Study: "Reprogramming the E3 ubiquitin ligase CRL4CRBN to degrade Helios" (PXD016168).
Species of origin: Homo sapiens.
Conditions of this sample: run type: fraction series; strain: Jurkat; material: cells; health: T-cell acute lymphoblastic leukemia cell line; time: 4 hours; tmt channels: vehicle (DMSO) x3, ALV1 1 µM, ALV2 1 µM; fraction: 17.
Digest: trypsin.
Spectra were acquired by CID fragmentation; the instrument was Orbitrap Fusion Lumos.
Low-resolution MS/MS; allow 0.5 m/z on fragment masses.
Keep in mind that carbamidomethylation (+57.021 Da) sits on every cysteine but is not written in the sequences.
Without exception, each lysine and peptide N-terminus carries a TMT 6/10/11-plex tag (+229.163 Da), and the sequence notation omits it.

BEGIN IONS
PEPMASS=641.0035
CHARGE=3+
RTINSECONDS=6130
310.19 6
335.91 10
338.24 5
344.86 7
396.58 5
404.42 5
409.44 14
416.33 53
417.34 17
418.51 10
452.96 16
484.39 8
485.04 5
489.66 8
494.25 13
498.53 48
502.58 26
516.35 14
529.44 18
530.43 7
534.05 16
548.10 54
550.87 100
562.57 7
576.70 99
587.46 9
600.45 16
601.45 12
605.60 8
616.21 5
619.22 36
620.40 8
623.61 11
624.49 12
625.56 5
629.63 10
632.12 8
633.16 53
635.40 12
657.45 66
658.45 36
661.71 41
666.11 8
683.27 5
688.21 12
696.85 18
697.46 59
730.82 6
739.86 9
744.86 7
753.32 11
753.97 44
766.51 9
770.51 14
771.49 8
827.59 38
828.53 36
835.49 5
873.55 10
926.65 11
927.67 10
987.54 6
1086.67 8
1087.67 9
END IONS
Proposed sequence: GYHTFCVGLGAIPSGR
Posterior probability: 0.99
Molecular formula: C83[13C]4H134N23[15N]O23S
Theoretical neutral mass: 1919.9879 Da
Cleavages seen: 10 of 15
From protein: PHD finger protein 10 (PHF10, Q8WUB8)
Residues: 457-472
Order taken from the database: G1-H3, P13-R16
Matched peaks:
b4 2+: 344.86
y4: 416.33
y4 isotope: 417.34
b6 2+: 498.53
y5: 529.44
y5 isotope: 530.43
b7 2+: 548.10
b8 2+: 576.70
b3: 587.46
y6: 600.45
b9 2+: 633.16
parent-H2O 3+: 635.40
y7: 657.45
y7 isotope: 658.45
b10 2+: 661.71
b11 2+: 696.85
y8: 770.51
y8 isotope: 771.49
y9: 827.59
b5: 835.49
y10: 926.65
y11: 1086.67